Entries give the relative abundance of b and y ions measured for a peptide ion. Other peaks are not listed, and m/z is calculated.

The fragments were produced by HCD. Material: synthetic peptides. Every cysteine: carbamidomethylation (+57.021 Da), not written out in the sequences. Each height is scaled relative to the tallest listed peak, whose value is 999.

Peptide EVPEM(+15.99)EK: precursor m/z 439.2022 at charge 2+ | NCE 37
147.11:395 = y1;
229.12:123 = b2;
276.16:173 = y2;
325.15:999 = y5++;
423.19:493 = y3;
552.23:555 = y4;
649.29:826 = y5

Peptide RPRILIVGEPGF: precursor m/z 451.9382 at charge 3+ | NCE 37
166.09:589 = y1;
205.63:50 = b3++;
223.11:90 = y2;
254.16:30 = b2;
262.18:40 = b4++;
318.72:200 = b5++;
320.16:320 = y3;
375.26:250 = b6++;
410.26:20 = b3;
424.80:170 = b7++;
453.31:529 = b8++;
517.83:999 = b9++;
523.35:10 = b4;
566.35:240 = b10++;
594.86:160 = b11++;
636.43:50 = b5;
749.51:100 = b6;
848.58:20 = b7;
905.60:80 = b8;
1034.65:50 = b9

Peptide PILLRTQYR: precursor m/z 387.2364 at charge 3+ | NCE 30
175.12:80 = y1;
211.14:50 = b2;
338.18:20 = y2;
362.20:20 = y5++;
418.74:110 = y6++;
475.28:999 = y7++;
531.82:919 = y8++;
567.29:70 = y4

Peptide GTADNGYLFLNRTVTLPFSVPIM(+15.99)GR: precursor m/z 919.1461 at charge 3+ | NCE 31
159.08:104 = b2;
175.12:65 = y1;
232.14:39 = y2;
295.16:78 = y5++;
345.14:117 = b4;
379.18:26 = y3;
459.18:52 = b5;
492.26:26 = y4;
510.27:285 = y9++;
516.20:52 = b6;
566.81:26 = y10++;
589.31:791 = y5;
688.38:117 = y6;
775.41:363 = y7;
795.45:52 = y14++;
852.47:130 = y15++;
909.01:156 = y16++;
922.48:208 = y8;
982.54:337 = y17++;
1019.53:999 = y9;
1039.08:260 = y18++;
1120.62:104 = y19++;
1132.62:78 = y10;
1149.13:156 = y20++;
1206.15:91 = y21++;
1233.67:169 = y11;
1263.66:65 = y22++;
1299.18:52 = y23++;
1332.73:26 = y12;
1423.70:39 = b13;
1433.78:26 = y13;
1522.76:39 = b14;
1623.81:65 = b15;
1736.90:91 = b16

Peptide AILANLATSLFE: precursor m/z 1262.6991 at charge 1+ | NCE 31
185.13:517 = b2;
295.13:235 = y2;
298.21:588 = b3;
369.25:306 = b4;
483.29:870 = b5;
596.38:999 = b6;
667.41:376 = b7;
768.46:165 = b8;
855.49:317 = b9

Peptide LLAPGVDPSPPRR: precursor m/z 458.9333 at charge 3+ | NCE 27
175.12:40 = y1;
227.18:390 = b2;
263.17:30 = y4++;
298.21:80 = b3;
355.21:759 = y6++;
412.72:20 = y7++;
462.26:20 = y8++;
490.77:150 = y9++;
525.33:20 = y4;
539.29:999 = y10++;
574.81:739 = y11++;
631.35:110 = y12++;
709.41:200 = y6

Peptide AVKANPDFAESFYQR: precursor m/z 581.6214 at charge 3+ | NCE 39
171.11:130 = b2;
175.12:440 = y1;
291.17:30 = b6++;
299.21:60 = b3;
303.18:230 = y2;
348.69:130 = b7++;
370.24:170 = b4;
415.20:20 = y6++;
466.24:549 = y3;
484.29:490 = b5;
613.31:410 = y4;
696.37:569 = b7;
700.34:999 = y5;
829.38:689 = y6;
843.44:110 = b8;
900.42:450 = y7;
914.47:30 = b9;
1047.49:170 = y8;
1162.52:30 = y9

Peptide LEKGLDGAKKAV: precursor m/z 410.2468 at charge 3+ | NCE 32
118.09:404 = y1;
189.12:404 = y2;
223.16:45 = y4++;
243.13:415 = b2;
258.68:135 = y5++;
287.19:404 = y6++;
317.22:618 = y3;
344.70:696 = y7++;
371.23:67 = b3;
401.25:101 = y8++;
428.25:404 = b4;
429.76:225 = y9++;
445.31:359 = y4;
493.80:819 = y10++;
516.35:146 = y5;
541.33:112 = b5;
556.33:67 = b11++;
558.32:382 = y11++;
573.37:584 = y6;
656.36:56 = b6;
688.40:999 = y7;
801.48:146 = y8;
858.50:584 = y9

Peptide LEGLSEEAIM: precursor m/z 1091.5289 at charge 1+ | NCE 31
243.13:450 = b2;
263.14:130 = y2;
300.16:999 = b3;
413.24:320 = b4;
629.31:220 = b6;
758.36:300 = b7;
829.39:819 = b8;
942.48:170 = b9

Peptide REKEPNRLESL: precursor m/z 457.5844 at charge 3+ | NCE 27
132.10:314 = y1;
219.13:314 = y2;
272.15:256 = b4++;
286.15:58 = b2;
320.67:58 = b5++;
377.70:12 = b6++;
414.73:360 = y7++;
455.75:139 = b7++;
512.29:105 = b8++;
543.29:279 = b4;
576.81:999 = b9++;
617.36:46 = y5;
620.33:929 = b10++;
731.40:58 = y6;
754.38:12 = b6;
828.46:337 = y7;
957.50:12 = y8

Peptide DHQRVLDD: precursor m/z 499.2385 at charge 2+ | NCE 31
134.04:120 = y1;
249.07:250 = y2;
253.09:999 = b2;
269.13:210 = b4++;
318.66:470 = b5++;
362.16:70 = y3;
375.21:480 = b6++;
381.15:90 = b3;
432.72:809 = b7++;
441.73:699 = y7++;
537.25:140 = b4;
617.33:250 = y5;
636.32:240 = b5;
745.38:879 = y6;
749.41:150 = b6;
864.43:50 = b7

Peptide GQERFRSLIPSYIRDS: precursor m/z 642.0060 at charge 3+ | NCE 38
106.05:30 = y1;
186.09:130 = b2;
221.08:40 = y2;
315.13:20 = b3;
327.17:10 = y5++;
370.68:20 = y6++;
377.18:50 = y3;
387.70:220 = b6++;
419.21:170 = y7++;
431.22:150 = b7++;
471.23:50 = b4;
487.76:170 = b8++;
490.26:70 = y4;
544.30:200 = b9++;
592.83:10 = b10++;
618.30:30 = b5;
636.35:490 = b11++;
653.33:180 = y5;
653.86:20 = y11++;
717.88:290 = b12++;
727.39:70 = y12++;
740.36:310 = y6;
774.42:70 = b13++;
837.41:999 = y7;
950.49:60 = y8;
974.52:10 = b8;
1063.58:50 = y9;
1087.60:10 = b9;
1150.61:40 = y10

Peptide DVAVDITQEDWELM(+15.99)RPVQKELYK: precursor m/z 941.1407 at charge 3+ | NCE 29
147.11:30 = y1;
215.10:589 = b2;
286.14:999 = b3;
310.18:40 = y2;
385.21:110 = b4;
423.26:70 = y3;
500.24:110 = b5;
552.30:50 = y4;
613.32:40 = b6;
654.36:10 = y10++;
680.40:30 = y5;
710.90:20 = y11++;
714.37:20 = b7;
775.42:20 = y12++;
808.46:20 = y6;
868.46:130 = y13++;
925.98:70 = y14++;
990.50:110 = y15++;
1004.58:50 = y8;
1054.53:110 = y16++;
1105.05:350 = y17++;
1161.59:150 = y18++;
1219.11:390 = y19++;
1268.64:100 = y20++;
1304.16:100 = y21++;
1420.80:10 = y11;
1850.95:10 = y14

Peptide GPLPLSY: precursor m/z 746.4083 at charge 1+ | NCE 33
155.08:210 = b2;
182.08:40 = y1;
268.17:130 = b3;
269.11:280 = y2;
365.22:80 = b4;
382.20:70 = y3;
478.30:90 = b5;
479.25:999 = y4;
565.33:50 = b6;
592.33:40 = y5